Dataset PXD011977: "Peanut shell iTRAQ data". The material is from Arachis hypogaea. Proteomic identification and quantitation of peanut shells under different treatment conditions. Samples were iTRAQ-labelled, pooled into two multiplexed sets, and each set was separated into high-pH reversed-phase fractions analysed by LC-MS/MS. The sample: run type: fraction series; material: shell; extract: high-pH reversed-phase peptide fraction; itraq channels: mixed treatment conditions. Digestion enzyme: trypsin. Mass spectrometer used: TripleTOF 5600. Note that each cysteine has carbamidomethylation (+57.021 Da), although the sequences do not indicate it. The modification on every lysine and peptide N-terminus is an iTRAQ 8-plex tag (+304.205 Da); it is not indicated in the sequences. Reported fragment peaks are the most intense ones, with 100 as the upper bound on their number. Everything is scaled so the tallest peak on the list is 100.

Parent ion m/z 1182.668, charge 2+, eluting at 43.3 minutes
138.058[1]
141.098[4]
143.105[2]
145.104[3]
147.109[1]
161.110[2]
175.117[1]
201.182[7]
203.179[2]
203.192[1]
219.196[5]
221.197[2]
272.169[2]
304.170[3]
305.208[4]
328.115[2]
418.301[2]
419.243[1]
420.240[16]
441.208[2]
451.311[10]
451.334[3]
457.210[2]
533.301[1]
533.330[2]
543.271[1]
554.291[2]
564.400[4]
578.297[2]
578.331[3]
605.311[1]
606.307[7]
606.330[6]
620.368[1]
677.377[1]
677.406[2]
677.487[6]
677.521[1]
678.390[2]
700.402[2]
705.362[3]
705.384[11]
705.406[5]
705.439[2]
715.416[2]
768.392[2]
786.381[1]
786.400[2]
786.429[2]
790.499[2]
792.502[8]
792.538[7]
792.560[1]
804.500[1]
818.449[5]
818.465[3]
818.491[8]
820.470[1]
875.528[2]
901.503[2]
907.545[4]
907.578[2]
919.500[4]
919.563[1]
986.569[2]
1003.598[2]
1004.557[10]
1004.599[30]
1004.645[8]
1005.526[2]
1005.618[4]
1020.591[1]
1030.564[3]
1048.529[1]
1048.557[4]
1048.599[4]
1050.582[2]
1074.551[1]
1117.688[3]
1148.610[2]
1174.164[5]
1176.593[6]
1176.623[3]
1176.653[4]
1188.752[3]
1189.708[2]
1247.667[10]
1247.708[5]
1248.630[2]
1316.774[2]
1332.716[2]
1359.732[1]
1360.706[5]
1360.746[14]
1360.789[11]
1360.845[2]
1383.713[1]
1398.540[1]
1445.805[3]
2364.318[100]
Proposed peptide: DWVLTEQALPN[Deamidated]DLLK
How sure: 99%
Modifications: deamidation on N11; Theoretical neutral mass: 2363.3198 Da; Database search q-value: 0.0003; Residues the ladder does not order: none
Labelled peaks: 451.311 = y1, 564.400 = y2, 677.487 = y3, 792.502 = y4, 907.545 = y5, 1004.599 = y6, 1117.688 = y7, 1316.774 = y9, 1445.805 = y10, 420.240 = b1, 606.330 = b2, 705.384 = b3, 818.465 = b4, 1048.557 = b6, 1176.623 = b7, 1247.667 = b8, 1360.746 = b9, 986.569 = y6-H2O, 901.503 = b5-H2O, 1030.564 = b6-H2O, 578.331 = a2, 677.406 = a3, 1174.164 = precursor-NH3^2, 2364.318 = precursor, 328.115 = PN[Deamidated]D internal